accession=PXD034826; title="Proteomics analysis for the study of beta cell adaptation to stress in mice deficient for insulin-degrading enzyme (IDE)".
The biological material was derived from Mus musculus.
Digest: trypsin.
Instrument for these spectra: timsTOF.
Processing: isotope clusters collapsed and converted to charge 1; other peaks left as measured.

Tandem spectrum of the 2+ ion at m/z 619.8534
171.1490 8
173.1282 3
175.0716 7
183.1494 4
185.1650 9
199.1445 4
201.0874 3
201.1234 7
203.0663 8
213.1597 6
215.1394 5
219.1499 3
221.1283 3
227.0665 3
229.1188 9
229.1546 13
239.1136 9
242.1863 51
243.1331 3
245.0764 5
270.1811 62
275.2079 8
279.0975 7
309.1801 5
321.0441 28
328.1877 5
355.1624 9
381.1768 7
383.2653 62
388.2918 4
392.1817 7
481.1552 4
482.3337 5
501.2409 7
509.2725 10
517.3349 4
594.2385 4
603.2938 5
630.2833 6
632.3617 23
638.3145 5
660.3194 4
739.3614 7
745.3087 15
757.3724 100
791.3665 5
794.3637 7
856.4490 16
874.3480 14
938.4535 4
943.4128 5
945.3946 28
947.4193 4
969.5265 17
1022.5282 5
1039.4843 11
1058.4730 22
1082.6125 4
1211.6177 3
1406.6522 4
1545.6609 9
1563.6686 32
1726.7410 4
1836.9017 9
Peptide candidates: {"[Carbamidomethyl]-VLLVPGPEKET": "strong"}
Modifications: carbamidomethylation on the N-terminus; Cleavages seen: 6 of 10; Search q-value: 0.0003; Source protein: Synaptic vesicle membrane protein VAT-1 homolog (Vat1, Q62465); Taxon: Mus musculus
Peaks accounted for:
171.1490 8 ?
173.1282 3 ?
175.0716 7 ?
183.1494 4 ?
185.1650 9 internal LV-CO
199.1445 4 ?
201.0874 3 ?
201.1234 7 ?
203.0663 8 ?
213.1597 6 internal LV
215.1394 5 ?
219.1499 3 ?
221.1283 3 ?
227.0665 3 ?
229.1188 9 ?
229.1546 13 ?
239.1136 9 ?
242.1863 51 a2
243.1331 3 ?
245.0764 5 ?
270.1811 62 b2
275.2079 8 ?
279.0975 7 ?
309.1801 5 ?
321.0441 28 ?
328.1877 5 ?
355.1624 9 ?
381.1768 7 internal PGPE
383.2653 62 b3
388.2918 4 ?
392.1817 7 ?
481.1552 4 ?
482.3337 5 b4
501.2409 7 ?
509.2725 10 internal PGPEK
517.3349 4 ?
594.2385 4 ?
603.2938 5 y5
630.2833 6 ?
632.3617 23 ?
638.3145 5 internal PGPEKE
660.3194 4 y6
739.3614 7 y7-H2O
745.3087 15 ?
757.3724 100 y7
791.3665 5 ?
794.3637 7 ?
856.4490 16 y8
874.3480 14 ?
938.4535 4 ?
943.4128 5 ?
945.3946 28 ?
947.4193 4 ?
969.5265 17 y9
1022.5282 5 ?
1039.4843 11 ?
1058.4730 22 ?
1082.6125 4 y10
1211.6177 3 ?
1406.6522 4 ?
1545.6609 9 ?
1563.6686 32 ?
1726.7410 4 ?
1836.9017 9 ?